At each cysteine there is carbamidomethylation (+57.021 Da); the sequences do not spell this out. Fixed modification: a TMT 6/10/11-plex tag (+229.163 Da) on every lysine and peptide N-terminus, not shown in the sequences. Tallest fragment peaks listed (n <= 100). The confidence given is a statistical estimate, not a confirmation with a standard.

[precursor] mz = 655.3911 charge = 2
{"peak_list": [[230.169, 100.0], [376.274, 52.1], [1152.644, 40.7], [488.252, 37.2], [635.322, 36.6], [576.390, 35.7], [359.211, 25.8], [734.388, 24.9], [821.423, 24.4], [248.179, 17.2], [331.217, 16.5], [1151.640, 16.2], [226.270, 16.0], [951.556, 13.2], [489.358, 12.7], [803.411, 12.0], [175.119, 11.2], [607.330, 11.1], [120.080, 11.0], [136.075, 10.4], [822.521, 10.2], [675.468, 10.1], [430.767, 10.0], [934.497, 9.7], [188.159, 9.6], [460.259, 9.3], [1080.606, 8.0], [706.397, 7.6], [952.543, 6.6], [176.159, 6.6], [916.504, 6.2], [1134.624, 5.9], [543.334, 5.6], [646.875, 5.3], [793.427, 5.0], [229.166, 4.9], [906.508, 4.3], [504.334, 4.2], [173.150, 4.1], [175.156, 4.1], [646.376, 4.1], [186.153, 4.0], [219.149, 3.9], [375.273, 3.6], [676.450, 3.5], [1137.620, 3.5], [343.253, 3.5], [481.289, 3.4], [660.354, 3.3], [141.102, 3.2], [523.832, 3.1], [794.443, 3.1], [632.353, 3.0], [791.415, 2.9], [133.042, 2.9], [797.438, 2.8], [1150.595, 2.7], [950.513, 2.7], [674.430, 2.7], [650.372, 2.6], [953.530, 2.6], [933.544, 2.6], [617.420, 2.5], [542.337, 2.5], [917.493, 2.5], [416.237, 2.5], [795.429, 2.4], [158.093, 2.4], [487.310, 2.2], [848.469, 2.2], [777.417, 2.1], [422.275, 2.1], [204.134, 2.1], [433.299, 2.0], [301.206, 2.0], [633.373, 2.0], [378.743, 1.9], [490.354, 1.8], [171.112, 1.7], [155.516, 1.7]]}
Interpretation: EEFVSIK (confidence 99%)
PTMs: only the fixed ones; Elemental formula: C55[13C]8H102N10[15N]2O17; Calculated mass: 1308.7695 Da; Error: -1.4 ppm; Matched intensity: 63%; Bond coverage: 6 of 6; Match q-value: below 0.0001; Order not fixed by the main ion series: none
Peak identities:
- 120.080: imm(F)
- 230.169: whole tag
- 331.217: a1
- 359.211: b1
- 376.274: y1
- 460.259: a2
- 488.252: b2
- 489.358: y2
- 576.390: y3
- 607.330: a3
- 635.322: b3
- 646.376: precursor-H2O²⁺
- 646.875: precursor-NH3²⁺
- 675.468: y4
- 706.397: a4
- 734.388: b4
- 793.427: a5
- 803.411: b5-H2O
- 821.423: b5
- 822.521: y5
- 906.508: a6
- 916.504: b6-H2O
- 934.497: b6
- 951.556: y6

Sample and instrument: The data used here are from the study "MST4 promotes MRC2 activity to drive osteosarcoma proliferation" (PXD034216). Source organism: Homo sapiens. Sample details: strain: SaOS-2; material: osteosarcoma cells; tmt mix: MST4 overexpression and empty vector control, three replicates each. The peptides come from proteins digested with trypsin. Spectra from Orbitrap Fusion, fragmentation method HCD.